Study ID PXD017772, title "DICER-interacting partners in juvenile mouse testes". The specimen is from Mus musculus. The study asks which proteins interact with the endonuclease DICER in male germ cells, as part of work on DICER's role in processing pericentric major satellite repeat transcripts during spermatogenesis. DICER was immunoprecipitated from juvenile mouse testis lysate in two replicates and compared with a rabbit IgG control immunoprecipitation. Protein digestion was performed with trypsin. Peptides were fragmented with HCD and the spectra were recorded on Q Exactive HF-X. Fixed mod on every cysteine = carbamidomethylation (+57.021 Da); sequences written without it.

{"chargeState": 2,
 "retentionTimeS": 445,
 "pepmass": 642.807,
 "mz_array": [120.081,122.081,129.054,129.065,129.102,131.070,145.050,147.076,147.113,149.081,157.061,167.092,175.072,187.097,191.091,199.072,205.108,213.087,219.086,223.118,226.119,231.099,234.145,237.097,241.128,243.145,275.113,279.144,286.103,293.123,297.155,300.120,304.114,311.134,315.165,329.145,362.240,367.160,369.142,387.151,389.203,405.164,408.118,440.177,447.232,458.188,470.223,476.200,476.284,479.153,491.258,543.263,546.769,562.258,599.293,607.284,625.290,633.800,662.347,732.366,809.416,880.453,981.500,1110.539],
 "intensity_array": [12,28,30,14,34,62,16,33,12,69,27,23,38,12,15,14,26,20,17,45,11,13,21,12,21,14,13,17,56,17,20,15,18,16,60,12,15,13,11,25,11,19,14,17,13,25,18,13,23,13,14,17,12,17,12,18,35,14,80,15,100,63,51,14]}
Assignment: SSETAFGENKSK (near certain, 99%)
Modified residues: none | Chemical formula: C53H85N15O22 | Calculated monoisotopic mass: 1283.5994 Da | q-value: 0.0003 | Taxon: Mus musculus | Order not fixed by the main ion series: G7-E8
Peak annotations:
120.081  F immonium
129.102  y1-H2O
147.076  a2
147.113  y1
157.061  b2-H2O
175.072  b2
213.087  int(ET-H2O)
231.099  int(ET)
234.145  y2
243.145  int(NK)
286.103  b3-H2O
304.114  b3
362.240  y3
387.151  b4-H2O
405.164  b4
458.188  b5-H2O
476.200  b5
476.284  y4
491.258  y9(2+)
546.769  y10-H2O(2+)
599.293  y11(2+)
633.800  p-H2O(2+)
662.347  y6
809.416  y7
880.453  y8
981.500  y9
1110.539  y10